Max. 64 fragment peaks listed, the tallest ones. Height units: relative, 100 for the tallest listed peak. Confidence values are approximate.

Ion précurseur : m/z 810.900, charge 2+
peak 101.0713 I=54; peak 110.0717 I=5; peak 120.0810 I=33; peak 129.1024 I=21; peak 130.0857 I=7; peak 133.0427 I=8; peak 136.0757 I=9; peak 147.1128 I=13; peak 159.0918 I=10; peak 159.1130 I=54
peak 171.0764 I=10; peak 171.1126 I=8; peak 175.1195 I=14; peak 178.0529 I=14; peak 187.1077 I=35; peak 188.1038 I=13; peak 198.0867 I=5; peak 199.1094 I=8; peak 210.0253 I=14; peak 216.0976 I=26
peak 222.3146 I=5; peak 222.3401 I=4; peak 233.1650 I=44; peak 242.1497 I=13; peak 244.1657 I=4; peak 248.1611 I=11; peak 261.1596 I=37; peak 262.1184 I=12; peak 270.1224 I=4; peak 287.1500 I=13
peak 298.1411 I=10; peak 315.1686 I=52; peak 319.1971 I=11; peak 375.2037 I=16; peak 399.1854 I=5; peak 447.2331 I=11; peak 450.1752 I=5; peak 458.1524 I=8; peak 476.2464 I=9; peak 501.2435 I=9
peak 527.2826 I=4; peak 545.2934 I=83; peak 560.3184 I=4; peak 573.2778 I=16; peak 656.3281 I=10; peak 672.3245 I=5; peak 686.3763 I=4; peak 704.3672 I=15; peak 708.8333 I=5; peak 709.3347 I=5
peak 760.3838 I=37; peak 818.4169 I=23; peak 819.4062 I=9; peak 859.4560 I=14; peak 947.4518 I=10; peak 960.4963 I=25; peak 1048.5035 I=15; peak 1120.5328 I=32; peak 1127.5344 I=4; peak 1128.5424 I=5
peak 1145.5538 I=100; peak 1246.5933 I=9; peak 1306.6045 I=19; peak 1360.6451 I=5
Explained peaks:
mz,ion
101.07,Imm-Q
120.08,Imm-F
175.12,y1
233.17,a2
261.16,b2
315.17,int GSLG
375.20,b3
447.23,y4
476.25,b4
560.32,y5
573.28,y11²⁺
656.33,b6-H2O
672.32,y13-NH3²⁺
704.37,y7
818.42,y8
947.45,y9
1048.50,y10
1127.53,y11-H2O
1128.54,y11-NH3
1145.55,y11
1246.59,y12
1360.65,y13
First choice: LFNTPTENGSLGQSR
Estimated probability: 99%
Formula: C68H109N21O25 | Calculated mass: 1619.7903 Da | Intensity explained: 45% | Bond coverage: 10 of 14 | From protein: Zinc finger BED domain-containing protein 4 (ZBED4, O75132) | Protein positions: 1134-1148 | Measured neutral mass: 1619.785 Da | Order not fixed by the main ion series: L1-F2, G9-S10, G12-S14

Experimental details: The specimen is from Homo sapiens. The sample was digested using trypsin. Fragmentation: HCD.